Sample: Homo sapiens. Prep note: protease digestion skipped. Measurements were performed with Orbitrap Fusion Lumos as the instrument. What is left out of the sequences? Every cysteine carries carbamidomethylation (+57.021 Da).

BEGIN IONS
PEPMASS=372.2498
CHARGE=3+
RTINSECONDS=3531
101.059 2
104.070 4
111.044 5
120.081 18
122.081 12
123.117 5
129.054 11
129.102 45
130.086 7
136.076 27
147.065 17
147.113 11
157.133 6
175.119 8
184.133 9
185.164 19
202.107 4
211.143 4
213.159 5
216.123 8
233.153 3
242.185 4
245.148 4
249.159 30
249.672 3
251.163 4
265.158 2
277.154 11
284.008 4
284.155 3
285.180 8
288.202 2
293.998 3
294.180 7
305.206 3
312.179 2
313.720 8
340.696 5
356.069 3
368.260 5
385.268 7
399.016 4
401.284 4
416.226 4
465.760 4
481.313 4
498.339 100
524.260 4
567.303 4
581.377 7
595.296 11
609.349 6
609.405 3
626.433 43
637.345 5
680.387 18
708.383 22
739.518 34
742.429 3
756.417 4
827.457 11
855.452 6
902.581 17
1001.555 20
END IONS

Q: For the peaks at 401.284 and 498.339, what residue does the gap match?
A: Peak-to-peak difference 97.055; matches proline (P), residue mass 97.053.

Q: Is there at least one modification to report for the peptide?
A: Modifications to report: none.

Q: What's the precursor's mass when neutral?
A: In daltons, 1113.728, from (m/z − 1.00728) × 3.

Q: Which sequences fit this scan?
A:
  VLYLKPLRI - 99%

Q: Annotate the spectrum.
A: 136.076 immonium Y | 185.164 a2 | 213.159 b2 | 249.672 y4^2+ | 288.202 y2 | 305.206 y5-17^2+ | 313.720 y5^2+ | 401.284 y3 | 481.313 y4-17 | 498.339 y4 | 609.405 y5-17 | 626.433 y5 | 739.518 y6 | 902.581 y7

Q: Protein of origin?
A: Dynein axonemal heavy chain 17 (DNAH17, Q9UFH2), residues 286 to 294.